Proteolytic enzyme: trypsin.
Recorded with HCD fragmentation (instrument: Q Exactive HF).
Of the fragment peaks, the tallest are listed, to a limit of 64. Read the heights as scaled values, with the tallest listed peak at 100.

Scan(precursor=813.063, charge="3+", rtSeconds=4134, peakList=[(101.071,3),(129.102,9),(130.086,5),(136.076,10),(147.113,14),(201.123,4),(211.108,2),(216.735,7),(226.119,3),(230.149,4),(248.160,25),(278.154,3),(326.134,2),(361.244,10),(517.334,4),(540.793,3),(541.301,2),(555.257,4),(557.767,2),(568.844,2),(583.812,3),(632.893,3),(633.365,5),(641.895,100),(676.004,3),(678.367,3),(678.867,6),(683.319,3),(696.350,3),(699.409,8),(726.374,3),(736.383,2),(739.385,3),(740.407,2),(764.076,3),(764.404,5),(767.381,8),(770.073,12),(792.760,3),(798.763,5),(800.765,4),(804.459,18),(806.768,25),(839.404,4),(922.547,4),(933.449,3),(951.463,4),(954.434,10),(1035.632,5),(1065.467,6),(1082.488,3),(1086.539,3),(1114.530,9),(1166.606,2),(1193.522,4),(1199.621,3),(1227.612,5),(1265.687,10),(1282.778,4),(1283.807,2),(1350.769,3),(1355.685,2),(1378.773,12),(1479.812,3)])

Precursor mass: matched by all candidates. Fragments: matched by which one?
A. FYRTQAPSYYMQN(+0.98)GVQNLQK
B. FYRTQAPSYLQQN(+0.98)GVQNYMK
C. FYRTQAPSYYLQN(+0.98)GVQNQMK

FYRTQAPSYLQQN(+0.98)GVQNYMK, labeled B.

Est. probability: 0.90
Annotated peaks: imm. Q at 101.071; y1-H2O at 129.102; y1-NH3 at 130.086; imm. Y at 136.076; y1 at 147.113; y2 at 278.154; y4 at 555.257; b9++ at 557.767; y5 at 683.319; b5 at 696.350; a6 at 739.385; b6 at 767.381; y7 at 839.404; b8-H2O at 933.449; b8 at 951.463; y8 at 954.434; y9-NH3 at 1065.467; y9 at 1082.488; a9 at 1086.539; b9 at 1114.530; y10-NH3 at 1193.522; a10 at 1199.621; b10 at 1227.612; b11 at 1355.685